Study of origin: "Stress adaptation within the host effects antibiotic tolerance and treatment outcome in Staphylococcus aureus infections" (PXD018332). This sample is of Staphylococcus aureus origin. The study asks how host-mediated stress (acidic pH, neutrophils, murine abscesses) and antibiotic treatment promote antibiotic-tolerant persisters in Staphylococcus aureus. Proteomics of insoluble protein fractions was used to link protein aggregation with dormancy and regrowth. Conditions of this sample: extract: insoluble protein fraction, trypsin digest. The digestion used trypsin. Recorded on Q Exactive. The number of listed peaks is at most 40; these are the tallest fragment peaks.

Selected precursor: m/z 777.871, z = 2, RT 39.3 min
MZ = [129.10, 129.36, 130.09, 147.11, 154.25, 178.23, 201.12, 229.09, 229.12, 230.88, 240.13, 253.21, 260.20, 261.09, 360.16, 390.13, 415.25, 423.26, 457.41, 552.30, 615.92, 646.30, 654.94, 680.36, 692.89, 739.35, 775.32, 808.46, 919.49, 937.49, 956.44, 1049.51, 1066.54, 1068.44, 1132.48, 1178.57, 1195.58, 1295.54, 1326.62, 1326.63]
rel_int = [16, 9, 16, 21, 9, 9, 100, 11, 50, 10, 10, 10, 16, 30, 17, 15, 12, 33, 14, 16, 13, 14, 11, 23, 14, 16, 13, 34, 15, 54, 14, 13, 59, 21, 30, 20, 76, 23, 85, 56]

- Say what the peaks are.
  y1-18 129.10
y1-17 130.09
y1 147.11
a2 201.12
b2 229.12
y2 260.20
internal ME 261.09
b3 360.16
internal MEE 390.13
y3 423.26
y4 552.30
y5 680.36
y6 808.46
y7-18 919.49
y7 937.49
y8-17 1049.51
y8 1066.54
b9 1132.48
y9 1195.58
b10 1295.54
y10 1326.63

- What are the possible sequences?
  DIMEEEKQEYLK
Confidence: 0.99
Lower-ranked matches: none

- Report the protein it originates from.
  Dephospho-CoA kinase (coaE, P63830), residues 94 to 105.

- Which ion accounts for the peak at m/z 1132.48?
  The peak at m/z 1132.48 is b9: the first 9 residues (DIMEEEKQE), charge 1+.

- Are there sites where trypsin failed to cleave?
  The number of missed sites is 1: after K7.

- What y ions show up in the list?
  y1, y2, y3, y4, y5, y6, y7, y8, y9 and y10.